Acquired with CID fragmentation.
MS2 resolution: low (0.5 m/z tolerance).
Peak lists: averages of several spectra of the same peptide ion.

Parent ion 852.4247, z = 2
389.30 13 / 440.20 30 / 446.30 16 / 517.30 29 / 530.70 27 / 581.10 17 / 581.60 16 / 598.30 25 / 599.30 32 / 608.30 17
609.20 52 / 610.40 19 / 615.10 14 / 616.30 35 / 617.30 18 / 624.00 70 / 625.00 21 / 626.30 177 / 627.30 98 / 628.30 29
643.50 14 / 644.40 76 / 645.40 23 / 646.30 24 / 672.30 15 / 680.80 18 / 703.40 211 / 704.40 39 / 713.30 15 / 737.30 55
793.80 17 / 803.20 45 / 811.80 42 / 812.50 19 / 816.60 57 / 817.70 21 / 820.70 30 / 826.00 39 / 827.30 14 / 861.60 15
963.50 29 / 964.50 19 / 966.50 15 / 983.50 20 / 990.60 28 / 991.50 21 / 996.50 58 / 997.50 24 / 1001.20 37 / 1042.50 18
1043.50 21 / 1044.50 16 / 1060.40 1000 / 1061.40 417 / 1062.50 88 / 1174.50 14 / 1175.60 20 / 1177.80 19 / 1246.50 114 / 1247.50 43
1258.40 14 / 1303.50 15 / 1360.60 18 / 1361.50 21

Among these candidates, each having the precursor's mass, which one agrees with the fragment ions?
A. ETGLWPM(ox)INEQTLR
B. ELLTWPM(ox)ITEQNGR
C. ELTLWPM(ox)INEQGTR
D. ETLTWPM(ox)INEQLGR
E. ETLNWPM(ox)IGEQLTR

E
Matched b and y ions stand at 5 for A, 7 for B, 9 for C, 3 for D and 15 for E.

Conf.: high, 99%
Peaks accounted for: 440.20 (b4-H2O), 517.30 (y4), 616.30 (a5), 624.00 (y10^2+), 626.30 (b5-H2O), 644.40 (b5), 645.40 (b5 isotope), 646.30 (y5), 703.40 (y6), 704.40 (y6 isotope), 816.60 (y7), 817.70 (y7 isotope), 963.50 (y8), 964.50 (y8 isotope), 983.50 (b8-H2O), 1043.50 (y9-NH3), 1044.50 (y9-NH3 isotope), 1060.40 (y9), 1061.40 (y9 isotope), 1246.50 (y10), 1247.50 (y10 isotope)